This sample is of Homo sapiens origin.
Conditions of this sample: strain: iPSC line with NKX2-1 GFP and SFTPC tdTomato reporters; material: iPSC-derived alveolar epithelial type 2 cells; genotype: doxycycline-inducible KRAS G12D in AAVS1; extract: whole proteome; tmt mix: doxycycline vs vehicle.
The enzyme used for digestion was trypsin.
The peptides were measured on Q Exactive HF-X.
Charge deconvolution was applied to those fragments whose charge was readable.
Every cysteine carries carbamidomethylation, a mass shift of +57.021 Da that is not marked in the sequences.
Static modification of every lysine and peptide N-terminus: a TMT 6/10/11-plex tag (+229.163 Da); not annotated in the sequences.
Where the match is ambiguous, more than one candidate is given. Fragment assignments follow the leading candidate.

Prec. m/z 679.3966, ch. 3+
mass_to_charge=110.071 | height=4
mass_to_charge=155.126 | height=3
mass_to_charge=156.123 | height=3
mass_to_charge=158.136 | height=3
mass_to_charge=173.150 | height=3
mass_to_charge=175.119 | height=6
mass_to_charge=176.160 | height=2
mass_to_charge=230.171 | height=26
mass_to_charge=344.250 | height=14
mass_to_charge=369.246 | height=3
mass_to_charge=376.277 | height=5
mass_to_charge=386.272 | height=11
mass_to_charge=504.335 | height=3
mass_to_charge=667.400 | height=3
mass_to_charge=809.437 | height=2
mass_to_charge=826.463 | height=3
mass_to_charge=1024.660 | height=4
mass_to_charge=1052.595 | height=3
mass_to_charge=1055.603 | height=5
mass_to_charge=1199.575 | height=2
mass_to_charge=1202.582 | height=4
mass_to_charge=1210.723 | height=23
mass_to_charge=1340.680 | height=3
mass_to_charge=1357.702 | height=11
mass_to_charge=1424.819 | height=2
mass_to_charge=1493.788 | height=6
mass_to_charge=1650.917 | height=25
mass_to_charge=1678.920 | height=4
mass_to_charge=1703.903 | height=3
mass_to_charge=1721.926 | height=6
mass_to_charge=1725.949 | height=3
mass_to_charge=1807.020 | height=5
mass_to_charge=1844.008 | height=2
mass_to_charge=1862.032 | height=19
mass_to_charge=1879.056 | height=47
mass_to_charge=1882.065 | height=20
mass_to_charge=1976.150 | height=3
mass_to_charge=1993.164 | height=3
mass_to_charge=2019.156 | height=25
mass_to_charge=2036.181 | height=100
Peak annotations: {"376.28": "y(1) +K", "504.34": "y(2) +Q", "667.40": "y(3) +Y", "1024.66": "y(4) +K", "1210.72": "y(6) +GE", "1424.82": "y(8) +VD", "1650.92": "y(10) +PE", "386.27": "b(1) +R", "826.46": "b(5)", "809.44": "b(5)-NH3", "2036.18": "precursor", "230.17": "intact tag"}
Match: RPEVDGEKYQK
Assignment confidence: confident, 99%
Also possible: none close
Calculated monoisotopic mass: 2035.1671 Da
Error: +0.4 ppm
Explained intensity: 49%
Backbone bonds with an ion: 7 of 10
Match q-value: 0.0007
From protein: Small ribosomal subunit protein bS1m (MRPS28, Q9Y2Q9)
Neutral mass: 2035.168 Da
Residues the ladder does not order: P2-E3, V4-D5, G6-E7